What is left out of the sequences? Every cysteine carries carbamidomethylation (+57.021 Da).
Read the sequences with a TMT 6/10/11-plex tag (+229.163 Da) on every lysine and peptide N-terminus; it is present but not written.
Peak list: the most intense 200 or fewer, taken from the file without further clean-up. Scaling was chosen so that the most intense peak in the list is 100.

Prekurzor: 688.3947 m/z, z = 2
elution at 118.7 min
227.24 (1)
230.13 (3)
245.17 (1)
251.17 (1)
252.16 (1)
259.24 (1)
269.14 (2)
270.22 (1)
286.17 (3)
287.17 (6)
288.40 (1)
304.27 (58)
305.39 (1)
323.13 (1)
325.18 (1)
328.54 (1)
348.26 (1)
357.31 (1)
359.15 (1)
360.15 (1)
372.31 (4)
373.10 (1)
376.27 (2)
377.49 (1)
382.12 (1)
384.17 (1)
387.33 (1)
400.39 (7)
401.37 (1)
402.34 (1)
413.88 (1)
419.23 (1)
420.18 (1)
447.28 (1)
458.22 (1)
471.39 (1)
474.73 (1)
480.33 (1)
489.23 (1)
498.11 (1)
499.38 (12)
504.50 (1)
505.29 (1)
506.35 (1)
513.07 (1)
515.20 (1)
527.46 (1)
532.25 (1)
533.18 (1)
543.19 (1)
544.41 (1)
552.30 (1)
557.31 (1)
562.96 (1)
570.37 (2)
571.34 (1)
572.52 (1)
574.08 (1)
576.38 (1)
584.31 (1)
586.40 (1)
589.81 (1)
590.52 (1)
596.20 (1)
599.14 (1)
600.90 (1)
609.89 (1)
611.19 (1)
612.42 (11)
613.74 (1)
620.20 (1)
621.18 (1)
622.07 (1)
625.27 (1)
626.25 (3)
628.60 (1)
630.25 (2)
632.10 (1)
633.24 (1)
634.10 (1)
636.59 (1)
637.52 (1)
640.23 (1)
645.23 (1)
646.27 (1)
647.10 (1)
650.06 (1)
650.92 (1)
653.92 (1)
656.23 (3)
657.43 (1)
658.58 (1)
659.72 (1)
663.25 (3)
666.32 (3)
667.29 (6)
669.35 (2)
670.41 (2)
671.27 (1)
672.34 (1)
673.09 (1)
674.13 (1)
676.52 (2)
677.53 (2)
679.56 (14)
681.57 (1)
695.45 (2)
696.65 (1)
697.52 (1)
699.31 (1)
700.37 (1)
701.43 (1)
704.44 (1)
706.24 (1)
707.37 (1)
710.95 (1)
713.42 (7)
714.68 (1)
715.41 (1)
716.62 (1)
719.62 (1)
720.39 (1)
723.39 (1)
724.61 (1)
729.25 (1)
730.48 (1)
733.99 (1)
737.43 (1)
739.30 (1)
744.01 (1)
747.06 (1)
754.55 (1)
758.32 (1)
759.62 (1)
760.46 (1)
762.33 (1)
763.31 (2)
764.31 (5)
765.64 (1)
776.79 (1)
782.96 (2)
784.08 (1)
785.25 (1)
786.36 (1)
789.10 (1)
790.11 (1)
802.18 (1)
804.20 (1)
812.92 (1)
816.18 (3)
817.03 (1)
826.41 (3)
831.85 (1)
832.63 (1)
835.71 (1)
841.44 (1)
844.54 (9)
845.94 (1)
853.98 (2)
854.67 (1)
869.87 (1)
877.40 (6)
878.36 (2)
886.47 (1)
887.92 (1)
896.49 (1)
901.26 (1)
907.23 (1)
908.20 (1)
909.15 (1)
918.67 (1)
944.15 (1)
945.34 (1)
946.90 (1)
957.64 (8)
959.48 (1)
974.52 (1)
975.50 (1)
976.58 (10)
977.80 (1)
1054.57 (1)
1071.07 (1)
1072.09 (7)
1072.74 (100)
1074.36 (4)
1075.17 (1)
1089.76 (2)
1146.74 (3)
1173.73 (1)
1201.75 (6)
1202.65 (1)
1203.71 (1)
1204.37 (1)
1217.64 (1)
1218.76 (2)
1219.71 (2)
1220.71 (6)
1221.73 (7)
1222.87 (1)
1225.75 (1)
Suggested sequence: GIVITMLDER
Match confidence: very high, 99%
Elemental formula: C57[13C]4H107N14[15N]O18S | Monoisotopic mass: 1374.7744 Da | Mass error: +0.3 ppm | Backbone bonds with an ion: 9 of 9 | Protein match: ATP-dependent RNA helicase DOB1 (PAPYR_3085, A0ABQ8UNS2) | Position in protein: 530-539 | Protein's organism: Paratrimastix pyriformis | Order not fixed by the main ion series: none
Labelled peaks: 286.17 y2-H2O, 304.27 y2, 372.31 a2, 400.39 b2, 401.37 b2 isotope, 499.38 b3, 612.42 b4, 663.25 y5, 679.56 precursor-H2O++, 695.45 b5-H2O, 713.42 b5, 764.31 y6, 826.41 b6-H2O, 844.54 b6, 877.40 y7, 878.36 y7 isotope, 957.64 b7, 976.58 y8, 1072.74 b8, 1089.76 y9, 1201.75 b9, 1202.65 b9 isotope

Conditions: Sample origin: Paratrimastix pyriformis. Sample details: material: cells; tmt channels: differential centrifugation subcellular fractions (LOPIT). The protease here was trypsin. The peptide ions were fragmented by CID; the mass spectrometer was Orbitrap Fusion. Fragment tolerance: 0.5 m/z.